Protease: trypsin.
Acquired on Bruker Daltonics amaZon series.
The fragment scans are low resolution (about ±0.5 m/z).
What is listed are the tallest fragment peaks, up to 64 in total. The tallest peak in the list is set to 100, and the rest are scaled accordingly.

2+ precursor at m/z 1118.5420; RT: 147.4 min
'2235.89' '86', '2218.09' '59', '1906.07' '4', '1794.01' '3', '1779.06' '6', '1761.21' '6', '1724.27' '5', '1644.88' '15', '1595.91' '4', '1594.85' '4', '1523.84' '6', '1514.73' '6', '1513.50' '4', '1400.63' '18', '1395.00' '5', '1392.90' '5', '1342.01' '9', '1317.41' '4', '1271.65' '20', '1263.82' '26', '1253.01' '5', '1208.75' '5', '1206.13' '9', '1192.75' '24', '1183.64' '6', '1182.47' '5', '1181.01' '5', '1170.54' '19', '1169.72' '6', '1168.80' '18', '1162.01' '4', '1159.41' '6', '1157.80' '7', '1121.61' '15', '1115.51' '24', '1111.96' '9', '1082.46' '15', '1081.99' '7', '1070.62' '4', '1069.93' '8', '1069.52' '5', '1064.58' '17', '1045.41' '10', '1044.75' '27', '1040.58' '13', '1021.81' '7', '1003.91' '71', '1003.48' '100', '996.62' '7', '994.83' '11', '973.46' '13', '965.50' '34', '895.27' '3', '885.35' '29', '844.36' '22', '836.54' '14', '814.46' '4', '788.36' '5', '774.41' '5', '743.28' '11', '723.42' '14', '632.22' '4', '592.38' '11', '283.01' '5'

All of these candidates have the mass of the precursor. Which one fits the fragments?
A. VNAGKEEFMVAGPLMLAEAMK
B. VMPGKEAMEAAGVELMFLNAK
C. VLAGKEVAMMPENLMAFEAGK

B - VMPGKEAMEAAGVELMFLNAK.

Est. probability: 99%
Marked peaks: 592.38 is y5+ | 723.42 is y6+ | 836.54 is y7+ | 844.36 is b8+ | 965.50 is y8+ | 973.46 is b9+ | 994.83 is y19-H2O++ | 1003.48 is y19++ | 1064.58 is y9+ | 1069.52 is y20++ | 1115.51 is b11+ | 1121.61 is y10+ | 1192.75 is y11+ | 1263.82 is y12+ | 1271.65 is b13+ | 1392.90 is y13+ | 1400.63 is b14+ | 1523.84 is y14+ | 1594.85 is y15+ | 1595.91 is y15+ isotope | 1644.88 is b16+